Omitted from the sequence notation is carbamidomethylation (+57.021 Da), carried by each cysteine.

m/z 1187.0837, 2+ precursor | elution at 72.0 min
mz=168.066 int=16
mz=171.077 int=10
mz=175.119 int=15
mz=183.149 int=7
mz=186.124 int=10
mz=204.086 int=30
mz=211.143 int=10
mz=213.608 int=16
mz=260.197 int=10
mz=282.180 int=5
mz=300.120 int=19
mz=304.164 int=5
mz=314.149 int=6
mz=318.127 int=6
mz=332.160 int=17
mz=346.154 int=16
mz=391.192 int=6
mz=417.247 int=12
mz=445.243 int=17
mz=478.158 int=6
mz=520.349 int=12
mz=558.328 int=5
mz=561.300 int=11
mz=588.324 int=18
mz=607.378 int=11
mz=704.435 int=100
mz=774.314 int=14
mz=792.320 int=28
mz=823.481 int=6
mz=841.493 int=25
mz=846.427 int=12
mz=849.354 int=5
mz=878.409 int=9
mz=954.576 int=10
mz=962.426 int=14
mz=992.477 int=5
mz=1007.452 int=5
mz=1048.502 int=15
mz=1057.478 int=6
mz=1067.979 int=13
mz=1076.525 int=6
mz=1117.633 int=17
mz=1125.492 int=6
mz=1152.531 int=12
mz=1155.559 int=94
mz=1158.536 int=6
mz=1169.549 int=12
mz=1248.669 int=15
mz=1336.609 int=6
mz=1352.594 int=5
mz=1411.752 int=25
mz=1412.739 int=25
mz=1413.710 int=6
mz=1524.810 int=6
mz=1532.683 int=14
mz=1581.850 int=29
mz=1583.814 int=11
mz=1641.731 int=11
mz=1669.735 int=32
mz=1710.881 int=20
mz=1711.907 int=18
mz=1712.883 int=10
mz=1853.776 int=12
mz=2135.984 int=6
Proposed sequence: STECGKEGLYMYLHPSFLLK (almost certain)
Monoisotopic mass: 2372.1545 Da
Bonds covered: 14 of 19
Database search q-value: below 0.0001
Protein match: VWFA domain-containing protein (DPMN_143807, A0A9D4JKC9)
Protein positions: 111-130
Neutral mass: 2372.153 Da
Order taken from the database: S1-E3, G5-K6, F17-L18, L19-K20
Fragment annotation: 171.077 = b2-H2O | 186.124 = internal-GK | 260.197 = y2 | 300.120 = b3-H2O | 314.149 = internal-PSF-H2O | 318.127 = b3 | 332.160 = internal-PSF | 346.154 = internal-CGK | 445.243 = internal-PSFL | 478.158 = b4 | 520.349 = y4 | 558.328 = internal-PSFLL | 607.378 = y5 | 704.435 = y6 | 774.314 = b7-H2O | 792.320 = b7 | 823.481 = y7-H2O | 841.493 = y7 | 849.354 = b8 | 954.576 = y8 | 962.426 = b9 | 1048.502 = b18-H2O++ | 1057.478 = b18++ | 1117.633 = y9 | 1125.492 = b10 | 1248.669 = y10 | 1411.752 = y11 | 1524.810 = y12 | 1532.683 = b13 | 1581.850 = y13 | 1641.731 = a14 | 1669.735 = b14 | 1710.881 = y14

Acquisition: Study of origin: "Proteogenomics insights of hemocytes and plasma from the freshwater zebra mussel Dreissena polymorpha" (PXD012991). Taxonomy: Dreissena polymorpha. For digestion, trypsin was used. The data come from Q Exactive.